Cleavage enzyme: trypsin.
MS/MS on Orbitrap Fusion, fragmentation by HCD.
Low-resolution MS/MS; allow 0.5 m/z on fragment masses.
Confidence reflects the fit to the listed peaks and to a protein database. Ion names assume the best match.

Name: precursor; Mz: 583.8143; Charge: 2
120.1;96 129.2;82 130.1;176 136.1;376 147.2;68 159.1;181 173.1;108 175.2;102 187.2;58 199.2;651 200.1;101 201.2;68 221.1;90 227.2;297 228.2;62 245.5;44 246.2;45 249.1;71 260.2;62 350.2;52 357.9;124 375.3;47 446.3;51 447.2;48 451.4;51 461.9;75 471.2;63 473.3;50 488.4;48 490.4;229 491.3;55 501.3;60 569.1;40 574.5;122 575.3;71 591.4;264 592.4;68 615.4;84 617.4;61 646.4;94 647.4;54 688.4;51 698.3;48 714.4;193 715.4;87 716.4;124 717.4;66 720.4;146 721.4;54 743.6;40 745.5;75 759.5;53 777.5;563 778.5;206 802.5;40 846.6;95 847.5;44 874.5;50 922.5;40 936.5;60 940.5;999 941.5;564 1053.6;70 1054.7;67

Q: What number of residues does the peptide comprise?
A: Length: 10 residues.

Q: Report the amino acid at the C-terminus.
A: R, arginine.

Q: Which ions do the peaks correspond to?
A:
mz,ion
175.2,y1
246.2,y2
490.4,y4
591.4,y5
720.4,y6
777.5,y7
940.5,y8
1053.6,y9
227.2,b2
375.3,y3-18
473.3,y4-17
759.5,y7-18
922.5,y8-18
199.2,a2
120.1,F immonium
136.1,Y immonium
491.3,y4 isotope
592.4,y5 isotope
721.4,y6 isotope
778.5,y7 isotope
941.5,y8 isotope

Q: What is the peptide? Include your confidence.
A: LLYGETPFAR [99%]

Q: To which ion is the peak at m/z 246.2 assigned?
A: m/z 246.2 is labelled y2, which refers to the last 2 residues (AR), charge 1+.